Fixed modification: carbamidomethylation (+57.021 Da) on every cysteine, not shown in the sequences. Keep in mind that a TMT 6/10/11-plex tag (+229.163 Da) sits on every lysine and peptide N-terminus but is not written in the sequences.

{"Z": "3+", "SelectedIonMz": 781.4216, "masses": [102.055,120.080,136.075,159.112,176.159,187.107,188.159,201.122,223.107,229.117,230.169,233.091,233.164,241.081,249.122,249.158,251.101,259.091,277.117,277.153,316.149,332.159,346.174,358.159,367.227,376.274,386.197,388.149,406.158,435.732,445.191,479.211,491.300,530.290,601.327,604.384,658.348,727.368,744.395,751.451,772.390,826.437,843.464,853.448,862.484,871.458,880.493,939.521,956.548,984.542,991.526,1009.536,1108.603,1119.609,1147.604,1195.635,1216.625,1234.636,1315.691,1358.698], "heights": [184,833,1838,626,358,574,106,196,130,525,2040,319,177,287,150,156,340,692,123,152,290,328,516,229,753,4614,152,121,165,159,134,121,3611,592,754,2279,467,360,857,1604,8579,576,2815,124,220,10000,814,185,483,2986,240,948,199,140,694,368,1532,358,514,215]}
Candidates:
1. HYAGNVIYSVEEFLDK: very high
Calculated monoisotopic mass: 2341.2360 Da
Precursor error: +3.0 ppm
Matched intensity: 95%
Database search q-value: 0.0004
Protein match: Uncharacterized protein (NEMVEDRAFT_v1g91061, A7RRW9)
Protein's organism: Nematostella vectensis
Residues the ladder does not order: none
Ions assigned: 102.055 imm E; 120.080 imm F; 136.075 imm Y; 159.112 int(SV-CO); 187.107 int(SV); 201.122 int(VE-CO); 223.107 int(YS-CO); 229.117 int(VE); 230.169 intact tag; 233.091 int(YS-H2O); 241.081 int(EE-H2O); 249.122 int(EF-CO); 249.158 int(IY-CO); 251.101 int(YS); 259.091 int(EE); 277.117 int(EF); 277.153 int(IY); 316.149 int(SVE); 358.159 int(VEE); 367.227 b1; 376.274 y1; 388.149 int(EEF-H2O); 406.158 int(EEF); 445.191 int(SVEE); 479.211 int(YSVE); 491.300 y2; 530.290 b2; 601.327 b3; 604.384 y3; 658.348 b4; 744.395 a5; 751.451 y4; 772.390 b5; 843.464 a6; 853.448 b6-H2O; 862.484 y5-H2O; 871.458 b6; 880.493 y5; 956.548 a7; 984.542 b7; 991.526 y6-H2O; 1009.536 y6; 1108.603 y7; 1119.609 a8; 1147.604 b8; 1195.635 y8; 1216.625 b9-H2O; 1234.636 b9; 1315.691 b10-H2O; 1358.698 y9

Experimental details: Material from Nematostella vectensis was analysed. The sample: material: decellularized mesoglea (extracellular matrix). Enzyme used for proteolysis: trypsin. MS used: Q Exactive.